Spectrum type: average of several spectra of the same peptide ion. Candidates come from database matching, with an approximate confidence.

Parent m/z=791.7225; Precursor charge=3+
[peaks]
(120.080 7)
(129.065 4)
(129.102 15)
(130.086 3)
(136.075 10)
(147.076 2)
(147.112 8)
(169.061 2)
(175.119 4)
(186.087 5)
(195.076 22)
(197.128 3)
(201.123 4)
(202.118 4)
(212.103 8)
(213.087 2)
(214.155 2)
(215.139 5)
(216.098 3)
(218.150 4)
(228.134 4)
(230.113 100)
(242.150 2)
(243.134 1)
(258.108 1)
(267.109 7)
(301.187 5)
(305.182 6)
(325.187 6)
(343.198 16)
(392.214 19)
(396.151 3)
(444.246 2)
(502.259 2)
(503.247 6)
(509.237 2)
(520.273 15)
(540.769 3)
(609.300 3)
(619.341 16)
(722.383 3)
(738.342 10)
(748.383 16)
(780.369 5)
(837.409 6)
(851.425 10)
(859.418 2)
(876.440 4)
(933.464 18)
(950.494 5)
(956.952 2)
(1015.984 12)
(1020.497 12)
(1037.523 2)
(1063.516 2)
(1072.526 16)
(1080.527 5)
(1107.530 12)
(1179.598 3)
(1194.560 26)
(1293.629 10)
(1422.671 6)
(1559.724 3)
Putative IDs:
#1 TQITQIEHEVSSSGQEVQSSAK [99%]
Explained intensity: 82%
From protein: Keratin, type I cytoskeletal 9 (KRT9, P35527)
Location: 347-368
Annotation: y1-H2O at 129.10, y1-NH3 at 130.09, y1 at 147.11, int(GQ) at 186.09, int(IT-H2O) at 197.13, y2-NH3 at 201.12, a2 at 202.12, b2-H2O at 212.10, b2-NH3 at 213.09, int(QI-CO) at 214.16, int(IT) at 215.14, int(QS) at 216.10, y2 at 218.15, int(VQ) at 228.13, b2 at 230.11, int(QI) at 242.15, int(IE) at 243.13, int(QE) at 258.11, int(EH) at 267.11, y3 at 305.18, b3-H2O at 325.19, b3 at 343.20, y4 at 392.21, int(EHE) at 396.15, b4 at 444.25, y5-H2O at 502.26, y5-NH3 at 503.25, int(IEHE) at 509.24, y5 at 520.27, b9++ at 540.77, y6 at 619.34, y7 at 748.38, y15++ at 780.37, y8-NH3 at 859.42, y8 at 876.44, y9 at 933.46, y18-NH3++ at 956.95, y19++ at 1015.98, y10 at 1020.50, y20++ at 1072.53, b9 at 1080.53, y11 at 1107.53, b10 at 1179.60, y12 at 1194.56, y13 at 1293.63, y14 at 1422.67, y15 at 1559.72

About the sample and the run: organism=Homo sapiens. Dissociation method: HCD.